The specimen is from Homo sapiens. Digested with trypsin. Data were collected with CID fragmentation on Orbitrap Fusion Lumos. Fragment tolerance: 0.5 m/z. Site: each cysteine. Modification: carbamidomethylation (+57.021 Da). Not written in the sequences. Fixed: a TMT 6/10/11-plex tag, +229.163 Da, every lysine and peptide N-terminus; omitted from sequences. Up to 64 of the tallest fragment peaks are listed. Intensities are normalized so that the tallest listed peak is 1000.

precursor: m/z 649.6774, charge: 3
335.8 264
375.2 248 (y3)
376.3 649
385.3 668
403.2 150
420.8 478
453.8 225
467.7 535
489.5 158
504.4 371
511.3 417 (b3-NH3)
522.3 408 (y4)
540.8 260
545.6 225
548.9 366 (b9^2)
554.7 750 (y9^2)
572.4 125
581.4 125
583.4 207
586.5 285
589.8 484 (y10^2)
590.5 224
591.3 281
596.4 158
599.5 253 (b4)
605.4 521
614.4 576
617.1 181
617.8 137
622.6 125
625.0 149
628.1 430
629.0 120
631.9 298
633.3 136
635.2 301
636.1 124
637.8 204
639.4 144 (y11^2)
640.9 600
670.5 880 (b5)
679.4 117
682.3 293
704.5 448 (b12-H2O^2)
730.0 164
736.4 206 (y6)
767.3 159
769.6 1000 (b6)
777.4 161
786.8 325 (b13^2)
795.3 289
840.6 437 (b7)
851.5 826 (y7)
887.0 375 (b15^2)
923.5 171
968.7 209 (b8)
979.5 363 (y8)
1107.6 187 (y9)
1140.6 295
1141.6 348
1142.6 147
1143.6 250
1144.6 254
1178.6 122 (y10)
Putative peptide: GLQAAVAQQDTLM[+15.9949]EAR - firm
Formula: C78[13C]4H140N23[15N]O28S
Monoisotopic mass: 1946.0094 Da
Precursor error: +0.5 ppm
Explained intensity: 41%
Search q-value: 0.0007
Source protein: Rho guanine nucleotide exchange factor 2 (ARHGEF2, Q92974)
Residues: 751-766
Protein's organism: Homo sapiens
Measured neutral mass: 1946.010 Da
Cleavage: one end was not made by the enzyme